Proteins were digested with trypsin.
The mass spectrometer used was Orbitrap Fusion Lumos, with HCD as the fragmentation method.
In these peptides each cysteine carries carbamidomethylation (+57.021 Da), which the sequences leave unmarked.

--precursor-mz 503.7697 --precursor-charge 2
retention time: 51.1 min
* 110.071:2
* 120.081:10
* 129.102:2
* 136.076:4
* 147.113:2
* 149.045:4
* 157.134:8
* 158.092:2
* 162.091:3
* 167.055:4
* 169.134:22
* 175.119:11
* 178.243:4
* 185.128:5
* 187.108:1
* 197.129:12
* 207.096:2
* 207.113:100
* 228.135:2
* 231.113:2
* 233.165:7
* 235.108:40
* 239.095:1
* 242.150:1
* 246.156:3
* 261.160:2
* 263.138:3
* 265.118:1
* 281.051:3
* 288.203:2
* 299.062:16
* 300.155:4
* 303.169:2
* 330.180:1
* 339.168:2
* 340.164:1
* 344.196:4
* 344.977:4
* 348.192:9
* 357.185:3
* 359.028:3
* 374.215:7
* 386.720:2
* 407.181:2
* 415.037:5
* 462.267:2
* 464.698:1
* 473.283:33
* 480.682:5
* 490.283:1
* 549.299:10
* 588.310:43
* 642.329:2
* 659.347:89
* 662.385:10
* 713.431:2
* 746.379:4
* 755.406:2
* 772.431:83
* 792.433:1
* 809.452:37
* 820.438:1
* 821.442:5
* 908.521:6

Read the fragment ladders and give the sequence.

The precursor ion (m/z 503.7697, charge 2+) has a neutral mass of 1005.525 Da.

y series, reading in from the C-terminus, initial value water plus a proton (19.018):
y1 175.119: +156.101 = R
y2 246.156: +71.037 = A
y3 374.215: +128.059 = Q
y4 473.283: +99.068 = V
y5 588.310: +115.027 = D
y6 659.347: +71.037 = A
y7 772.431: +113.084 = L/I
The whole peptide (MH+) lies 234.10 above the last y ion, matching a gap that fits A + Y, or F + S, or H + P (order open)

Series: b; read from: N-terminus; start: a proton (1.007):
b2 235.108: +234.101 = a gap that fits A + Y, or F + S, or H + P (order open)
b3 348.192: +113.084 = L/I

That gives [234.101]LADVQAR; these steps do not settle the rest. I and L are not distinguished.

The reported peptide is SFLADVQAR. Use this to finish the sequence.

SF weighs 234.100, for the gap of 234.101.
The whole peptide comes to 1005.524 Da, against 1005.525 measured.

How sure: 99%
Marked peaks: 120.081 -> immonium F; 157.134 -> internal LA-CO; 158.092 -> y1-NH3; 175.119 -> y1; 185.128 -> internal LA; 207.113 -> a2; 228.135 -> internal VQ; 233.165 -> internal FL-CO; 235.108 -> b2; 246.156 -> y2; 261.160 -> internal FL; 300.155 -> internal LAD; 330.180 -> y6^2+; 348.192 -> b3; 357.185 -> y3-NH3; 374.215 -> y3; 386.720 -> y7^2+; 473.283 -> y4; 588.310 -> y5; 659.347 -> y6; 755.406 -> y7-NH3; 772.431 -> y7